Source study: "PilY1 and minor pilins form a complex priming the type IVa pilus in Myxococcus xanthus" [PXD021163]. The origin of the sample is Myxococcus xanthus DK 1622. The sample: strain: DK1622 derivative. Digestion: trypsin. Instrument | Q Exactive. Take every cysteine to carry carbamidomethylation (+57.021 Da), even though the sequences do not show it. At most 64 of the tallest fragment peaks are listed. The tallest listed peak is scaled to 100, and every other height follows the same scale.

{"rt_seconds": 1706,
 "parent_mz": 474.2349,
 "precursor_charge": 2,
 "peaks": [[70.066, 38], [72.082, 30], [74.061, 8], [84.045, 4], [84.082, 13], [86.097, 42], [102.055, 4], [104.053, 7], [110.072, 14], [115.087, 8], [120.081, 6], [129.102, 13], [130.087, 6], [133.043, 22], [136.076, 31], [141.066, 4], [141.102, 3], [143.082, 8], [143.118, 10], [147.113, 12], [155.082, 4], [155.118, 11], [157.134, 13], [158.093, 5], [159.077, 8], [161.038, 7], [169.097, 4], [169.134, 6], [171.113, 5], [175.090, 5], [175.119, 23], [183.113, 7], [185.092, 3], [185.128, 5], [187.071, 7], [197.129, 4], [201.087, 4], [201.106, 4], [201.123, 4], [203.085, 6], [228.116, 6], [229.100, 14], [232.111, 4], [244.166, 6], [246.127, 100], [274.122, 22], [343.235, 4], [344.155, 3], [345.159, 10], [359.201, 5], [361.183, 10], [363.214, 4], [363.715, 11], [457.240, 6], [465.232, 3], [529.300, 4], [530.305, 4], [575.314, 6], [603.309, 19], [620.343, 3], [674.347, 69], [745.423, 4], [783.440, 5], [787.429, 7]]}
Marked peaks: 84.045 (immonium E-H2O), 86.097 (immonium L/I), 102.055 (immonium E), 133.043 (a1), 143.118 (int(LG-CO)), 157.134 (int(LA-CO)), 158.093 (y1-NH3), 159.077 (int(GE-CO)), 171.113 (int(LG)), 175.119 (y1), 185.128 (int(LA)), 187.071 (int(GE)), 201.087 (int(AE)), 246.127 (a2), 274.122 (b2), 344.155 (y3-NH3), 345.159 (b3), 361.183 (y3), 457.240 (y4-NH3), 465.232 (p-H2O 2+), 603.309 (y5), 674.347 (y6), 787.429 (y7)
What it could be:
- CLAELGER	very strong, 99%
Mods: only the fixed ones; Chemical formula: C38H66N12O14S; Mass error: +1.1 ppm; Intensity explained: 54%; Backbone bonds with an ion: 5 of 7; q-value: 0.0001; Protein's organism: Myxococcus xanthus; Order not shown by the fragments: E4-L5, G6-E7